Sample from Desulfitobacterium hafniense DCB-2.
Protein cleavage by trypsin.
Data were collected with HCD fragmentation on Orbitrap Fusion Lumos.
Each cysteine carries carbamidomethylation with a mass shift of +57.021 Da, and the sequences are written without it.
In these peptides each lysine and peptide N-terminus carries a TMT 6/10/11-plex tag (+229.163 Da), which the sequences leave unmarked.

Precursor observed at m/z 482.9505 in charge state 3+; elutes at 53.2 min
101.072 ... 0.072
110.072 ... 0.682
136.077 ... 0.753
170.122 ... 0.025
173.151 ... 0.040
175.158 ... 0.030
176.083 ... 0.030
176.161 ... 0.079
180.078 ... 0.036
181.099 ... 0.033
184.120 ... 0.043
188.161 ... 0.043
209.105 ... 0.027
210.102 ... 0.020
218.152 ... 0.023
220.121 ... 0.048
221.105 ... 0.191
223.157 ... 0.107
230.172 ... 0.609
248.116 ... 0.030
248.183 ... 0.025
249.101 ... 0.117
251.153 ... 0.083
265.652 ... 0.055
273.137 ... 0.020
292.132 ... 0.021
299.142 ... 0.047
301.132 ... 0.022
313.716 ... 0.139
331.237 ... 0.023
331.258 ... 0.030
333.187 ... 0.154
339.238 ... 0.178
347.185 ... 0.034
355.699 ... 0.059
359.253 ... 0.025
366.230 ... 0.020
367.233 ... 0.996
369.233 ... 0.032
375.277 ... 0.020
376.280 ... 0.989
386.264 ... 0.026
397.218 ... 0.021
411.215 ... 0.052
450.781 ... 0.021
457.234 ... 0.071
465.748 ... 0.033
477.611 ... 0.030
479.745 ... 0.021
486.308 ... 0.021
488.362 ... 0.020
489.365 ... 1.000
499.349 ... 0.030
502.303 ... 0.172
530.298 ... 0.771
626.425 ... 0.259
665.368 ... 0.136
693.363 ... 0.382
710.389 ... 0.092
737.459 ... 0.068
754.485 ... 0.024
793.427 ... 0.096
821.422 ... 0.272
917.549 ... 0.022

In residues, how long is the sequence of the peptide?
7 residues long.

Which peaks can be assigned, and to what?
{"376.280": "y(1) +K", "489.365": "y(2) +L", "626.425": "y(3) +H", "313.716": "y(3)^2+", "754.485": "y(4) +Q", "917.549": "y(5) +Y", "367.233": "b(1) +H", "184.120": "b(1)^2+", "530.298": "b(2) +Y", "265.652": "b(2)^2+", "693.363": "b(3) +Y", "347.185": "b(3)^2+", "821.422": "b(4) +Q", "411.215": "b(4)^2+", "479.745": "b(5)^2+ +H", "359.253": "y(1)-17", "737.459": "y(4)-17", "369.233": "y(4)-17^2+", "339.238": "a(1)", "502.303": "a(2)", "665.368": "a(3)", "793.427": "a(4)", "223.157": "HL-28 internal", "251.153": "HL internal", "292.132": "YQ internal", "101.072": "Q immonium", "110.072": "H immonium", "136.077": "Y immonium", "230.172": "intact tag"}

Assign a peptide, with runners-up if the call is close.
HYYQHLK (99%)